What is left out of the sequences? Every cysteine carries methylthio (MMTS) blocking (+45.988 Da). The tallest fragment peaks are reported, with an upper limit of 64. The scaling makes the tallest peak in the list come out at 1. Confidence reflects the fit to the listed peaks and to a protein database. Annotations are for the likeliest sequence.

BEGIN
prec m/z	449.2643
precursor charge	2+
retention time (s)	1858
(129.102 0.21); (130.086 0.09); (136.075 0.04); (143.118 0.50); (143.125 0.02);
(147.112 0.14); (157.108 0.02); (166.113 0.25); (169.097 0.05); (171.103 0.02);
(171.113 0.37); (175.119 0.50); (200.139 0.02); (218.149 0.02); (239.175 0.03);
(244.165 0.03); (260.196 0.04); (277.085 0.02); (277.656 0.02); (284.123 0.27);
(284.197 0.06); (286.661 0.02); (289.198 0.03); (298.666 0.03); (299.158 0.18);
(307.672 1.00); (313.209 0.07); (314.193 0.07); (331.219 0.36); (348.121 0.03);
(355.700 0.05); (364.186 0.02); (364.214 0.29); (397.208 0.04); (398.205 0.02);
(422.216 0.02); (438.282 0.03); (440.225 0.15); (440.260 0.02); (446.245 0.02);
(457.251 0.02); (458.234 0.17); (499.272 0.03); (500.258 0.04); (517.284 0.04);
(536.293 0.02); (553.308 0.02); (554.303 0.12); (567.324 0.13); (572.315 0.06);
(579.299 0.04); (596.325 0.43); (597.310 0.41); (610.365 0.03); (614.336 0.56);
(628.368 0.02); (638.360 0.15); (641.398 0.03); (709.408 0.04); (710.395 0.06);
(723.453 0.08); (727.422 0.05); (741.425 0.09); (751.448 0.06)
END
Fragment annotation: a2 (143.12) | y1-H2O (157.11) | internal-PA (169.10) | b2 (171.11) | y1 (175.12) | internal-PAD (284.12) | b3 (284.20) | y5-H2O²⁺ (298.67) | y5-NH3²⁺ (299.16) | y5²⁺ (307.67) | y2-H2O (313.21) | y2-NH3 (314.19) | y2 (331.22) | y6-NH3²⁺ (355.70) | y6²⁺ (364.21) | internal-IPAD (397.21) | internal-PADR (440.23) | precursor-H2O²⁺ (440.26) | y3 (446.25) | y4-H2O (499.27) | y4-NH3 (500.26) | y4 (517.28) | y5-H2O (596.33) | y5-NH3 (597.31) | y5 (614.34) | y6-H2O (709.41) | y6-NH3 (710.40) | y6 (727.42)
Candidate peptides:
#1 GIIPADRR (secure, 99%)
Modified residues: none
Formula: C38H68N14O11
Monoisotopic mass: 896.5192 Da
Precursor mass error: -5.7 ppm
Bond coverage: 6 of 7
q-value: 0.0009
Precursor neutral mass: 896.514 Da

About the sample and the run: Species: Marchantia polymorpha. Enzymatic digestion was performed using trypsin. Fragmentation: HCD; instrument: Orbitrap Exploris 480.